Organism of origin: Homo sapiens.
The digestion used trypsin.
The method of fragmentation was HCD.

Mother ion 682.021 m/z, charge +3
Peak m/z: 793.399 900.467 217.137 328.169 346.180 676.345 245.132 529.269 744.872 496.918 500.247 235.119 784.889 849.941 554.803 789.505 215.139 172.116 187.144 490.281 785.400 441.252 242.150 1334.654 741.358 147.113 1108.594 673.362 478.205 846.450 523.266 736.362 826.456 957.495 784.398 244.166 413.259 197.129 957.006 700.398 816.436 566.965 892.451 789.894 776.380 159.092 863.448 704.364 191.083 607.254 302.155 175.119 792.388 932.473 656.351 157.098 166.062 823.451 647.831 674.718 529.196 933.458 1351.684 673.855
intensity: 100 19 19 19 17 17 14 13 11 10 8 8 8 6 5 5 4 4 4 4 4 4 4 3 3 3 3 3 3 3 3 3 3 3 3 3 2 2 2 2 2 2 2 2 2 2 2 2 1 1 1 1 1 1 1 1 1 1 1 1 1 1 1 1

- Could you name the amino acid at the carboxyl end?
  Arginine (R).

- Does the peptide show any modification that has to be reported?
  Yes; carbamidomethylation on C16.

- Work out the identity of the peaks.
  175.12 y1+ +R, 490.28 y7++, 1108.59 y8+ +E, 554.80 y8++, 647.83 y10++ +AD, 1351.68 y11+ +G, 676.35 y11++, 744.87 y12++ +H, 793.40 y13++ +P, 849.94 y14++ +L, 566.97 y14+++, 900.47 y15++ +T, 957.01 y16++ +L, 245.13 b2+ +ML, 346.18 b3+ +T, 700.40 y5-NH3+, 863.45 y6-NH3+, 1334.65 y11-NH3+, 736.36 y12-NH3++, 784.40 y13-H2O++, 784.89 y13-NH3++, 328.17 b3-H2O+, 441.25 b4-H2O+, 846.45 b15-H2O++, 217.14 a2+, 187.14 internal LT-CO, 197.13 internal LT-H2O, 215.14 internal LT, 235.12 internal PH, 478.21 internal PHGAD

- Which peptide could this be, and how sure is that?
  {"MLTLPHGADEVYILRC[Carbamidomethyl]R": "firm"}